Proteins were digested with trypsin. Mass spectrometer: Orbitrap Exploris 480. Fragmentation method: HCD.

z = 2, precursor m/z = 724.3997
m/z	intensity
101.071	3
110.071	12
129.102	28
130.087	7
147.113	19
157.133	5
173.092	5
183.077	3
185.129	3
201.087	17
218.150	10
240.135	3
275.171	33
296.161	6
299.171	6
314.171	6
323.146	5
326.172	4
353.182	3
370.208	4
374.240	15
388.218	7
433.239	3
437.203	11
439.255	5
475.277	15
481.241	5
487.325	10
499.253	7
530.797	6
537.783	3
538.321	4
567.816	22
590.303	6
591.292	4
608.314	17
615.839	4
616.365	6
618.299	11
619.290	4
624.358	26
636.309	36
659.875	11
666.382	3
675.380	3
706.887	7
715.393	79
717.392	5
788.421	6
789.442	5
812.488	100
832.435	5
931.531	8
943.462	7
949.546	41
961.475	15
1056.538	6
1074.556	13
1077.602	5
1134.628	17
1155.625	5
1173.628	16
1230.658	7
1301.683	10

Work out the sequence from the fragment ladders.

In neutral form, the 2+ precursor at m/z 724.3997 has a mass of 1446.785 Da.

Here is the y series, read from the C-terminus and starting from water plus a proton (19.018):
y1 147.113: +128.095 = K
y2 218.150: +71.037 = A
y3 275.171: +57.021 = G
y4 374.240: +99.069 = V
y5 487.325: +113.085 = L/I
y6 616.365: +129.040 = E
y8 812.488: +196.123 = a gap that may be P + V (this step gives no order)
y9 949.546: +137.058 = H
y10 1077.602: +128.056 = Q
y11 1134.628: +57.026 = G
Interval from the last y ion to the full peptide (MH+): 313.16 = an unassigned stretch

The b-ion series, read from the N-terminus, with a start of 1.007 (one proton):
b2 201.087: +200.080 = a gap that may be A + E, or C + P (this step gives no order)
b3 314.171: +113.084 = L/I
b5 499.253: +185.082 = a gap that may be A + N, or G + Q (this step gives no order)
b6 636.309: +137.056 = H
b8 832.435: +196.126 = a gap that may be P + V (this step gives no order)
b9 961.475: +129.040 = E
b10 1074.556: +113.081 = L/I
b11 1173.628: +99.072 = V
b12 1230.658: +57.030 = G
b13 1301.683: +71.025 = A
From the last b ion to the whole peptide (MH+, less water): 128.10 = K

From these steps alone: <200.080>LGQH<196.126>ELVGAK. L stands for leucine or isoleucine, which have the same mass.

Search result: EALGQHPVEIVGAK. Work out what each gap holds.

- EA: calculated 200.080, observed 200.080
- PV: calculated 196.121, observed 196.126
Calculated mass 1446.783 Da; observed 1446.785 Da.

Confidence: high
Ions assigned:
* 147.113 = y1
* 218.150 = y2
* 275.171 = y3
* 374.240 = y4
* 487.325 = y5
* 616.365 = y6
* 812.488 = y8
* 949.546 = y9
* 475.277 = y9^2+
* 1077.602 = y10
* 1134.628 = y11
* 567.816 = y11^2+
* 624.358 = y12^2+
* 659.875 = y13^2+
* 201.087 = b2
* 314.171 = b3
* 499.253 = b5
* 636.309 = b6
* 832.435 = b8
* 961.475 = b9
* 481.241 = b9^2+
* 1074.556 = b10
* 537.783 = b10^2+
* 1173.628 = b11
* 1230.658 = b12
* 1301.683 = b13
* 129.102 = y1-H2O
* 130.087 = y1-NH3
* 931.531 = y9-H2O
* 530.797 = y10-NH3^2+
* 183.077 = b2-H2O
* 296.161 = b3-H2O
* 353.182 = b4-H2O
* 618.299 = b6-H2O
* 619.290 = b6-NH3
* 943.462 = b9-H2O
* 1056.538 = b10-H2O
* 1155.625 = b11-H2O
* 173.092 = a2
* 608.314 = a6
* 715.393 = parent-H2O^2+
* 157.133 = internal AL-CO
* 185.129 = internal AL
* 299.171 = internal LGQ
* 323.146 = internal GQH
* 326.172 = internal PVE
* 370.208 = internal ALGQ
* 439.255 = internal PVEI
* 538.321 = internal PVEIV
* 101.071 = immonium Q
* 110.071 = immonium H